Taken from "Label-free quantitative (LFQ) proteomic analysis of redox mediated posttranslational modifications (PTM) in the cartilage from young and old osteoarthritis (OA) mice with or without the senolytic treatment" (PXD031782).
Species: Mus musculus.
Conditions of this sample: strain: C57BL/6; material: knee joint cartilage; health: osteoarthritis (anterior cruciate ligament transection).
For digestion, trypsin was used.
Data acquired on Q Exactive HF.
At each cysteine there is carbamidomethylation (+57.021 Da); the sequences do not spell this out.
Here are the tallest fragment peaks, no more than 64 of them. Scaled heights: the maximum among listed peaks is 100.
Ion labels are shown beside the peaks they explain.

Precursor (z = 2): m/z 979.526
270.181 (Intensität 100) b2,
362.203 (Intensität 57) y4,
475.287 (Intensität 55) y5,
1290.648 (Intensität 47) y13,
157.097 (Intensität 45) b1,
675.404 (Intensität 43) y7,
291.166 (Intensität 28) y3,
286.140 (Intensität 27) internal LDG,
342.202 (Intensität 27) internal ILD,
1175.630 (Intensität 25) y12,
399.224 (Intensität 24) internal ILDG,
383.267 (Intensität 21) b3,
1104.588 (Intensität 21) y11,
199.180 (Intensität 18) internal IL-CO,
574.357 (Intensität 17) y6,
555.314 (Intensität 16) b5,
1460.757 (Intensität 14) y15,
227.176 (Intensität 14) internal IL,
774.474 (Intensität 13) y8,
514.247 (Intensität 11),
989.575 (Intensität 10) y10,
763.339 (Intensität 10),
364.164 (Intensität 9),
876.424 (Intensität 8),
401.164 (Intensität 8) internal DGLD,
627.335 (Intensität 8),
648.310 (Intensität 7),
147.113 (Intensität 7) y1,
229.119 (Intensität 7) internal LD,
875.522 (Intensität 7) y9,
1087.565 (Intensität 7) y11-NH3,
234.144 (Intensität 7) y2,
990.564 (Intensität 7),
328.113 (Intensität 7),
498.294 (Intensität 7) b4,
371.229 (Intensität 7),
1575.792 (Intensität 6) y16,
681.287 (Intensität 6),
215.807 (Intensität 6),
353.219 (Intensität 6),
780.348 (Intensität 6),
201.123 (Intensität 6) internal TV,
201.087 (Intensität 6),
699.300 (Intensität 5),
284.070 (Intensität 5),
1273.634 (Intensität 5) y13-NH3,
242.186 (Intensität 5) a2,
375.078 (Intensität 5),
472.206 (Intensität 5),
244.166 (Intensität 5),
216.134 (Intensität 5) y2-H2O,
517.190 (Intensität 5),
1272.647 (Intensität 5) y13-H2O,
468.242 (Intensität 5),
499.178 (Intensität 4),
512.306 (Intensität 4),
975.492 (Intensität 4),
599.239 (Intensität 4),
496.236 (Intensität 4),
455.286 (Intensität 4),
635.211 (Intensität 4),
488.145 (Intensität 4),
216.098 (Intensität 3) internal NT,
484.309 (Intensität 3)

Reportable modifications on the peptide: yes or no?
Yes, this peptide has carbamylation on the N-terminus.

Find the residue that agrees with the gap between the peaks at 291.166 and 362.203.
Observed 71.037, residue mass 71.037, matched to alanine (A).

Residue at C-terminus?
Lysine, i.e. K.

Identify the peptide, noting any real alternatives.
* (carb)-IILDGLDADNTVTVIAGSK: 90%